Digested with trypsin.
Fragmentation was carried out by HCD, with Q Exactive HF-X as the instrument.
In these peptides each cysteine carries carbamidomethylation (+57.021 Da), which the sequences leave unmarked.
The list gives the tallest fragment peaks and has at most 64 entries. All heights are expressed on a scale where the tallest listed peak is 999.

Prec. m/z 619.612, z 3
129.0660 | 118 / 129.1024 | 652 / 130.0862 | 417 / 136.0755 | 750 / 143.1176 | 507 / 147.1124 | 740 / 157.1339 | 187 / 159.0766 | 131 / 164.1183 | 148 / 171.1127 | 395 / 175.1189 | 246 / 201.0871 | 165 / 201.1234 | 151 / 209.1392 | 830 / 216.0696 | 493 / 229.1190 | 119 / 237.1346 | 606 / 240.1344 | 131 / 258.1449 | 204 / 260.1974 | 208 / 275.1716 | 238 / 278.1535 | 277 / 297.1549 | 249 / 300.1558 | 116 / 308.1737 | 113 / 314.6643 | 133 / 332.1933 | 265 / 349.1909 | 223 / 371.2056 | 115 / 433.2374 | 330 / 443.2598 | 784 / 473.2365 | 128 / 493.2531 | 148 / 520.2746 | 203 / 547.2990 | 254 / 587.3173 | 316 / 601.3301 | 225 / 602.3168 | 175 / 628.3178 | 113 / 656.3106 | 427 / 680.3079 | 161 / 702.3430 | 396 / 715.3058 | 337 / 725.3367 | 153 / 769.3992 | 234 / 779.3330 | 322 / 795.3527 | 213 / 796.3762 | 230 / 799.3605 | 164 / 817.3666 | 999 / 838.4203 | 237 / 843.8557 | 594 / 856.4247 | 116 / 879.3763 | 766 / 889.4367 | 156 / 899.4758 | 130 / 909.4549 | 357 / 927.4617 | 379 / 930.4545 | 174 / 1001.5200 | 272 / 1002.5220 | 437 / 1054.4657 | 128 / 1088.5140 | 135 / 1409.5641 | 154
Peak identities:
ion	m/z
y1 +K	147.1124
y2 +M	278.1535
y3 +A	349.1909
y6 +MAE	680.3079
y12++	715.3058
y13++ +Q	779.3330
y14++ +E	843.8557
y15++ +A	879.3763
b2 +VA	171.1127
b3 +E	300.1558
y1-H2O	129.1024
y1-NH3	130.0862
a2	143.1176
immonium Y	136.0755
Candidates:
- VAEQAERYDDMAEAMK: 99%
Formula: C76H121N21O29S2
Calculated monoisotopic mass: 1855.8080 Da
Matched intensity: 32%
Backbone bonds with an ion: 8 of 15
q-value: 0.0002
Measured neutral mass: 1855.814 Da
Residues whose order the peaks leave open: A5-D10, M11-E13